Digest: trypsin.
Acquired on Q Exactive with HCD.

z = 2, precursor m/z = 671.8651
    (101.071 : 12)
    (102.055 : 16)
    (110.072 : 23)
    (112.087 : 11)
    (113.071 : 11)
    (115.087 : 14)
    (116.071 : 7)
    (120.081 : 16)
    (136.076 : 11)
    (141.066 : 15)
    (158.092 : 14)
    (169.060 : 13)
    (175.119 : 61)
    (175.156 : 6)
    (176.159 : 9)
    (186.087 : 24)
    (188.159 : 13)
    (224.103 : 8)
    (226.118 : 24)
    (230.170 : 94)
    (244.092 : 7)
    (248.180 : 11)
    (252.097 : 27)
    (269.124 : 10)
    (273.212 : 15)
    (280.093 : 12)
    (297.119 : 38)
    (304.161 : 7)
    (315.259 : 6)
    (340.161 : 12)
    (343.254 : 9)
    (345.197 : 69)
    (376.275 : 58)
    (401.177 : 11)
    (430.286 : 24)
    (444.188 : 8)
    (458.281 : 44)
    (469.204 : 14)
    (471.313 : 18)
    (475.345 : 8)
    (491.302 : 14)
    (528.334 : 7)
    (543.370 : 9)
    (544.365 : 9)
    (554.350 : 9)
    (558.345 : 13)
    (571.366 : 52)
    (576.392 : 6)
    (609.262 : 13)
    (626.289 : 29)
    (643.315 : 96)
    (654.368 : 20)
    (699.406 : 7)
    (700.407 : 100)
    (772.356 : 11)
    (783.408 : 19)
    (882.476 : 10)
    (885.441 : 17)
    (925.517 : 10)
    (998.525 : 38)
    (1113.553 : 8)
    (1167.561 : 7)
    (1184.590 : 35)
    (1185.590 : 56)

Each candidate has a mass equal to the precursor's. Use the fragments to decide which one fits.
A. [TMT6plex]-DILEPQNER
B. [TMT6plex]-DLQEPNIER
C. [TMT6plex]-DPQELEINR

[TMT6plex]-DILEPQNER, choice A. Matches among the b and y ions: 11 for A, 6 for B and 3 for C.

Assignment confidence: 99%
Marked peaks:
immonium Q: 101.071
immonium E: 102.055
immonium R-NH3: 112.087
y1-NH3: 158.092
y1: 175.119
int(PQ): 226.118
tag ion: 230.170
int(NE): 244.092
y2: 304.161
int(PQN): 340.161
b1: 345.197
y3-NH3: 401.177
a2: 430.286
b2: 458.281
int(EPQN): 469.204
a3: 543.370
b3: 571.366
y5-NH3: 626.289
y5: 643.315
b4: 700.407
y6: 772.356
y7: 885.441
b6: 925.517
y8: 998.525